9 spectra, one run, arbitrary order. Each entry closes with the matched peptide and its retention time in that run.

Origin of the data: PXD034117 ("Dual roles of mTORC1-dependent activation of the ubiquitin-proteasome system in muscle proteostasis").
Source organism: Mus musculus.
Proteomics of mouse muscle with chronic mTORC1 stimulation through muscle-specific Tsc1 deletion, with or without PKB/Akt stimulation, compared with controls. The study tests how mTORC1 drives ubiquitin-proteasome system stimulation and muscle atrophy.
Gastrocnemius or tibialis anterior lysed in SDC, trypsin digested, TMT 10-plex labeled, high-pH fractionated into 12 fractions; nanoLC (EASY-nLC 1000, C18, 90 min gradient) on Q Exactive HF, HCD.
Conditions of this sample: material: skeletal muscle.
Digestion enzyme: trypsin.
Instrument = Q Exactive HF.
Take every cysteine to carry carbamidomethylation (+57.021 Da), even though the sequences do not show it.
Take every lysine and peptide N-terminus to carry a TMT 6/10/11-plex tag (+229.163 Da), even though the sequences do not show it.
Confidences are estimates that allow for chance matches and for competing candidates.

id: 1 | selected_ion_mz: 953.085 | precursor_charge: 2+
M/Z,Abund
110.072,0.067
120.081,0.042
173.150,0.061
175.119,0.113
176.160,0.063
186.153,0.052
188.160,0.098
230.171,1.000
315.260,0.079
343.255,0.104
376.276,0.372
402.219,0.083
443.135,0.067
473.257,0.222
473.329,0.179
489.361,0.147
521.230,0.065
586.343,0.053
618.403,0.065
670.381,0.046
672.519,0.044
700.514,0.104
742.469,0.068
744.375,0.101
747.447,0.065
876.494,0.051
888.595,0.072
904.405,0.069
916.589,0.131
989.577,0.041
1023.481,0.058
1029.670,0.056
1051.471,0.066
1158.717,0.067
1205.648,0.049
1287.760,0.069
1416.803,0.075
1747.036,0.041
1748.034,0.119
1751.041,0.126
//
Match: LKSEIEEELK (99%)
Matched peaks:
- tag ion, 230.17
- a1, 315.26
- b1, 343.26
- y1, 376.28
- y2, 489.36
- y3, 618.40
- a2, 672.52
- b2, 700.51
- y4, 747.45
- y5, 876.49
- a4, 888.60
- b4, 916.59
- y6, 989.58
- b5, 1029.67
- b6, 1158.72
- y8, 1205.65
- b7, 1287.76
- b8, 1416.80
RT: 60.1 min

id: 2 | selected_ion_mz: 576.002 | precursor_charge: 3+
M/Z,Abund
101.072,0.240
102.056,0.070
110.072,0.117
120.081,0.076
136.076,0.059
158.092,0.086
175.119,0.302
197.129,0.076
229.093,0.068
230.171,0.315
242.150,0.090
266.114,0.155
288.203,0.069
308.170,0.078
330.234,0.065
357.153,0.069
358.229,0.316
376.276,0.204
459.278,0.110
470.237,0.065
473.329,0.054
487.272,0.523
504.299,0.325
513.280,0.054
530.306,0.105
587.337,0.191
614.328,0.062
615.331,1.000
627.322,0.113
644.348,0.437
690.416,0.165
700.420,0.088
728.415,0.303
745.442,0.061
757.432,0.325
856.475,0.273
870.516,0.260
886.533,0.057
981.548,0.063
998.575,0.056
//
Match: QEQLQLINNQLR (99%)
Matched peaks:
- Q immonium, 101.07
- E immonium, 102.06
- y1-NH3, 158.09
- y1, 175.12
- internal NN, 229.09
- tag ion, 230.17
- internal QL, 242.15
- y2, 288.20
- a1, 330.23
- internal NNQ, 357.15
- b1, 358.23
- a2, 459.28
- internal INNQ, 470.24
- b2, 487.27
- y4-NH3, 513.28
- y4, 530.31
- a3, 587.34
- b3, 615.33
- y5-NH3, 627.32
- y5, 644.35
- a4, 700.42
- b4, 728.42
- y6, 757.43
- b5, 856.48
- y7, 870.52
- y8-NH3, 981.55
- y8, 998.58
RT: 56.3 min

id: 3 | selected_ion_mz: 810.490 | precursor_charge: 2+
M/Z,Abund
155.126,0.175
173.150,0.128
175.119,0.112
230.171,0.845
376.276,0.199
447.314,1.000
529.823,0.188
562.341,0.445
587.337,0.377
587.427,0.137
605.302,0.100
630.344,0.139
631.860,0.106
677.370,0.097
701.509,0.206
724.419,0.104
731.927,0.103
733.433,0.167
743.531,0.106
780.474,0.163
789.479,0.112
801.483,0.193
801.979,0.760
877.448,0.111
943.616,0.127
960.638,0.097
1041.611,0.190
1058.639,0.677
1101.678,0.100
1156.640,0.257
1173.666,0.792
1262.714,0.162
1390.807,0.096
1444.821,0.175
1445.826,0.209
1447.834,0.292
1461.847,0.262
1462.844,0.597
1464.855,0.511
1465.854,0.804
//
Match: KRAEDDAK (99%)
Matched peaks:
- tag ion, 230.17
- y1, 376.28
- y2, 447.31
- b5²⁺, 529.82
- y3, 562.34
- b6²⁺, 587.34
- b1, 587.43
- y4, 677.37
- b2, 743.53
- precursor-H2O²⁺, 801.48
- precursor-NH3²⁺, 801.98
- y6, 877.45
- b4, 943.62
- b5-NH3, 1041.61
- b5, 1058.64
- b6-NH3, 1156.64
- b6, 1173.67
RT: 18.5 min

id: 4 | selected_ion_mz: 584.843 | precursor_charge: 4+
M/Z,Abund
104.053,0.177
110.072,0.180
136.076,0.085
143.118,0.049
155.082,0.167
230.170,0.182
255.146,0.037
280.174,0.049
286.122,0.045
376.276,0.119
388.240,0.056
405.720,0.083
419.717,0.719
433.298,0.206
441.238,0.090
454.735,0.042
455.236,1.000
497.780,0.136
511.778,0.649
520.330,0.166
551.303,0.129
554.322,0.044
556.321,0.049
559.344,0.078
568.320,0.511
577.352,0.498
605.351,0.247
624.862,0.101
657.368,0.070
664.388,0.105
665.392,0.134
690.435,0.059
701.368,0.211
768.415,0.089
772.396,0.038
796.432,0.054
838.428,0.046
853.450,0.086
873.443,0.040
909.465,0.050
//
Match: VGEGEHAILLLPGMLGSGK (99%)
Matched peaks:
- M immonium, 104.05
- H immonium, 110.07
- internal PG, 155.08
- tag ion, 230.17
- y4-H2O²⁺, 280.17
- internal PGM, 286.12
- y1, 376.28
- b6²⁺, 419.72
- y2, 433.30
- b7²⁺, 455.24
- b8²⁺, 511.78
- y3, 520.33
- y4-H2O, 559.34
- b9²⁺, 568.32
- y4, 577.35
- b10²⁺, 624.86
- y5, 690.44
- b5, 701.37
- b6, 838.43
- b7, 909.47
RT: 79.0 min

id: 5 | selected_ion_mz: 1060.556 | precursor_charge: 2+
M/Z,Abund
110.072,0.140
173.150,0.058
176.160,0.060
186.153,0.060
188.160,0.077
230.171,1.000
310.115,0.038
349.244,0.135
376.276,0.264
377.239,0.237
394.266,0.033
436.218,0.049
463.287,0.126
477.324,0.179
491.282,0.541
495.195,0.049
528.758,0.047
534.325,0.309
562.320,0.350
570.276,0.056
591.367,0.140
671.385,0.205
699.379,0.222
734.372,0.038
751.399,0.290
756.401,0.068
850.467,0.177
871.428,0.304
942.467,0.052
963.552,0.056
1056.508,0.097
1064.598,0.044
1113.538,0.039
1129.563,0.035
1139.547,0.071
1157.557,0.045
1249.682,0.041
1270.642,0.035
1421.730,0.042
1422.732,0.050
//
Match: FNAHGDANTIVCNTK (99%)
Matched peaks:
- H immonium, 110.07
- tag ion, 230.17
- internal HGD, 310.12
- a1, 349.24
- y1, 376.28
- b1, 377.24
- a2, 463.29
- y2, 477.32
- b2, 491.28
- b8²⁺, 528.76
- a3, 534.33
- b3, 562.32
- b9-H2O²⁺, 570.28
- y3, 591.37
- a4, 671.39
- b4, 699.38
- y4-NH3, 734.37
- y4, 751.40
- b5, 756.40
- y5, 850.47
- b6, 871.43
- b7, 942.47
- y6, 963.55
- b8, 1056.51
- y7, 1064.60
- a9, 1129.56
- b9-H2O, 1139.55
- b9, 1157.56
- y9, 1249.68
- b10, 1270.64
- y11, 1421.73
- y11 13C, 1422.73
RT: 38.5 min

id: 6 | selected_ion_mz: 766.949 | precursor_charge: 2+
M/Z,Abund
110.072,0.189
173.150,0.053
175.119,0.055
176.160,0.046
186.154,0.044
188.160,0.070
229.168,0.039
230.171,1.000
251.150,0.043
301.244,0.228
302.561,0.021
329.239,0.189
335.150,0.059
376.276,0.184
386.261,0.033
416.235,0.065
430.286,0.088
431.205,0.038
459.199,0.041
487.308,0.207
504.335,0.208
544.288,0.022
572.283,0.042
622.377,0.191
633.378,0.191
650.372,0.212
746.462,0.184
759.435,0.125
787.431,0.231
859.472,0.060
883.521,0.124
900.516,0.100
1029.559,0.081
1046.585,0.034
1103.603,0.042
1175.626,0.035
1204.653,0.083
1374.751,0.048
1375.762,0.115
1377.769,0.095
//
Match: VTGYHLEQK (99%)
Matched peaks:
- H immonium, 110.07
- tag ion, 230.17
- internal HL, 251.15
- a1, 301.24
- b1, 329.24
- y1, 376.28
- b2, 430.29
- internal TGYH, 459.20
- b3, 487.31
- y2, 504.34
- a4, 622.38
- y3, 633.38
- b4, 650.37
- y4, 746.46
- a5, 759.44
- b5, 787.43
- y5, 883.52
- b6, 900.52
- b7, 1029.56
- y6, 1046.59
- y7, 1103.60
- y8, 1204.65
RT: 33.3 min

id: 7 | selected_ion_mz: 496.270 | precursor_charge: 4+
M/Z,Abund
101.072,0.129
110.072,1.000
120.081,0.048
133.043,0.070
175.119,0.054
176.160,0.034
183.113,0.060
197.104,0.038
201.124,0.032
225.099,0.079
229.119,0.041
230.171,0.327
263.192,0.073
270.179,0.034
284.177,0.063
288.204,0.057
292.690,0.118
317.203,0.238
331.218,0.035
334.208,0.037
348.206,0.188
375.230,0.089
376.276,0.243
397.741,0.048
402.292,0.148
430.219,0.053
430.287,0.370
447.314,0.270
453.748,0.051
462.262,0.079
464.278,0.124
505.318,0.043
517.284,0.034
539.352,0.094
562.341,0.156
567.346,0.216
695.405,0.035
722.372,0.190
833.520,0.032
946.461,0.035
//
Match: SLHQVEISHCDAK (99%)
Matched peaks:
- Q immonium, 101.07
- H immonium, 110.07
- C(cam) immonium, 133.04
- internal IS-H2O, 183.11
- internal SH-CO, 197.10
- internal IS, 201.12
- internal SH, 225.10
- internal VE, 229.12
- tag ion, 230.17
- b3²⁺, 284.18
- b1, 317.20
- b4²⁺, 348.21
- y1, 376.28
- b5²⁺, 397.74
- a2, 402.29
- y5²⁺, 430.22
- b2, 430.29
- y2, 447.31
- b6-NH3²⁺, 453.75
- b6²⁺, 462.26
- a3, 539.35
- y3, 562.34
- b3, 567.35
- b4, 695.41
- y4, 722.37
- y6, 946.46
RT: 31.4 min

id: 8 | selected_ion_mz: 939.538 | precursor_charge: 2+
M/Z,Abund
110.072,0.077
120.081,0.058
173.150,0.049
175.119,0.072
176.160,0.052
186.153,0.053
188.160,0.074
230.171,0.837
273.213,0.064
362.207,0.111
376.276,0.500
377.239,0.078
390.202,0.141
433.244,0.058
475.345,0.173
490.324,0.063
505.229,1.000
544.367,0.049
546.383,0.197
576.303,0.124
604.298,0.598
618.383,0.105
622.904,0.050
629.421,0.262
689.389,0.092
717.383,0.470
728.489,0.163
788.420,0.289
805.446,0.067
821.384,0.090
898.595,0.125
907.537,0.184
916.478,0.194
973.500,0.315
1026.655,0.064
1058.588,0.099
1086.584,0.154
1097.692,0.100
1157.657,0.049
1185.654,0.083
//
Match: CDVIAQGIVM[Oxidation]AVK (99%)
Matched peaks:
- tag ion, 230.17
- a1, 362.21
- y1, 376.28
- b1, 390.20
- y2, 475.35
- b2, 505.23
- y3, 546.38
- a3, 576.30
- b3, 604.30
- y4-CH4SO, 629.42
- a4, 689.39
- b4, 717.38
- y5-CH4SO, 728.49
- b5, 788.42
- y7-CH4SO, 898.60
- precursor-CH4SO²⁺, 907.54
- b6, 916.48
- b7, 973.50
- y8-CH4SO, 1026.66
- a8, 1058.59
- b8, 1086.58
- y9-CH4SO, 1097.69
- a9, 1157.66
- b9, 1185.65
RT: 67.5 min

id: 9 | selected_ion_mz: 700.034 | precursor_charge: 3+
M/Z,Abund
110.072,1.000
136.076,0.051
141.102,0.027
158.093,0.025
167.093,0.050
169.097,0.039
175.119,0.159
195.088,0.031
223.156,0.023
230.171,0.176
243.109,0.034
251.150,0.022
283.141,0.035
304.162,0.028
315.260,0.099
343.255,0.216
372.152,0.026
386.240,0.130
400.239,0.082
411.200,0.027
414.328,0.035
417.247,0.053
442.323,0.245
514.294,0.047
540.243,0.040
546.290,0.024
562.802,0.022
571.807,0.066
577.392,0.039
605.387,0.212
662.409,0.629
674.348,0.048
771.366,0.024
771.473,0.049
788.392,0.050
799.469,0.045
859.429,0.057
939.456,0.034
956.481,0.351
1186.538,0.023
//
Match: IVYGHLDDPANQEIER (99%)
Matched peaks:
- H immonium, 110.07
- Y immonium, 136.08
- internal PA-CO, 141.10
- y1-NH3, 158.09
- internal GH-CO, 167.09
- internal PA, 169.10
- y1, 175.12
- internal GH, 195.09
- internal HL-CO, 223.16
- tag ion, 230.17
- internal NQ, 243.11
- internal HL, 251.15
- internal PAN, 283.14
- y2, 304.16
- a1, 315.26
- b1, 343.26
- internal NQE, 372.15
- b5²⁺, 400.24
- internal PANQ, 411.20
- a2, 414.33
- y3, 417.25
- b2, 442.32
- b7²⁺, 514.29
- internal PANQE, 540.24
- y4, 546.29
- b8-H2O²⁺, 562.80
- b8²⁺, 571.81
- a3, 577.39
- b3, 605.39
- b4, 662.41
- y5, 674.35
- y6-NH3, 771.37
- a5, 771.47
- y6, 788.39
- b5, 799.47
- y7, 859.43
- y8-NH3, 939.46
- y8, 956.48
- y10, 1186.54
RT: 45.2 min